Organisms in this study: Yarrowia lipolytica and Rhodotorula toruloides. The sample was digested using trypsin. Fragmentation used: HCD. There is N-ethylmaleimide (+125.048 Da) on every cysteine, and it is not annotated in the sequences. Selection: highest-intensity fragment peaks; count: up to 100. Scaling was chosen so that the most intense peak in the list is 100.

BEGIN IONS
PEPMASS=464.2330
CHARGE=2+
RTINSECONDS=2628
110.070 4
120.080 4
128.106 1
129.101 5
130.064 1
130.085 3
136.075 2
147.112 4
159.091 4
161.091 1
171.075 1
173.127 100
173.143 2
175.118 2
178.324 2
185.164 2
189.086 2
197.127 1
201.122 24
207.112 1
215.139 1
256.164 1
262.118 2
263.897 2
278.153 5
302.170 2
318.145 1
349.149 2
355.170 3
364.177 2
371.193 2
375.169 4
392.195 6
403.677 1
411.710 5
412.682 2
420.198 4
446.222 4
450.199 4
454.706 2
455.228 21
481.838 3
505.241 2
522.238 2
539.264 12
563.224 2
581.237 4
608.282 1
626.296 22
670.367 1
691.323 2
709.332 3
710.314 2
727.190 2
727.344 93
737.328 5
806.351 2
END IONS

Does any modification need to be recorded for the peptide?
None.

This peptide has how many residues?
8 residues in total.

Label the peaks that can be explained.
147.11 (y1); 278.15 (y2); 392.20 (y3); 539.26 (y4); 626.30 (y5); 727.34 (y6); 364.18 (y6 2+); 201.12 (b2); 302.17 (b3); 129.10 (y1-H2O); 130.09 (y1-NH3); 375.17 (y3-NH3); 522.24 (y4-NH3); 608.28 (y5-H2O); 709.33 (y6-H2O); 710.31 (y6-NH3); 355.17 (y6-H2O 2+); 411.71 (y7-H2O 2+); 371.19 (b4-H2O); 173.13 (a2); 455.23 (p-H2O 2+); 161.09 (internal-TS-CO); 171.08 (internal-TS-H2O); 189.09 (internal-TS); 197.13 (internal-LT-H2O); 215.14 (internal-LT); 262.12 (internal-FN); 349.15 (internal-SFN); 450.20 (internal-TSFN); 120.08 (Imm-F)

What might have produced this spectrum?
SLTSFNMK, probability 99%